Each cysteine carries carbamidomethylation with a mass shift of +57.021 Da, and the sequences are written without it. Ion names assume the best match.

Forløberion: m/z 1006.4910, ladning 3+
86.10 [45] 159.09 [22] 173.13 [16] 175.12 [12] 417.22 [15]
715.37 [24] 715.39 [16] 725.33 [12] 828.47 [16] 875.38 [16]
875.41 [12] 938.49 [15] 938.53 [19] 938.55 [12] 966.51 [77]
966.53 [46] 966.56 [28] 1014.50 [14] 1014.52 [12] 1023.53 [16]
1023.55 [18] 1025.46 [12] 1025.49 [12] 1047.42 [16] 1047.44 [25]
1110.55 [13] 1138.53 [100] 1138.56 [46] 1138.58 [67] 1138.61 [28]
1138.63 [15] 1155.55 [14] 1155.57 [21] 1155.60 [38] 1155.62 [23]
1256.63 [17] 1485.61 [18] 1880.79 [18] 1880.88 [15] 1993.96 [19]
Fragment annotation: 175.12 is y_1, 417.22 is y_4, 715.39 is y_7, 828.47 is y_8, 1256.63 is y_11, 1025.46 is b_9-NH3, 86.10 is L/I immonium, 159.09 is W immonium
Leading candidate: VGLHDYQQTDWAAYLNQWLAQVGGQR
Conf.: low, 60%
Other contenders: none in contention

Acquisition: Origin (species): Streptomyces globisporus. Streptomyces isolates from the rhizosphere of wild medicinal plants are screened for novel bioactive compounds, with shotgun proteomics used to support discovery and characterization. Isolates were grown in ISP-4 broth for three days and their intracellular proteins were profiled. Sample details: material: mycelium; setting: rhizosphere isolate of wild medicinal plants; medium: ISP-4 broth; time: 3 days growth; extract: intracellular proteins, tryptic digest. The sample was digested using trypsin. What were the spectra measured on? TripleTOF 5600.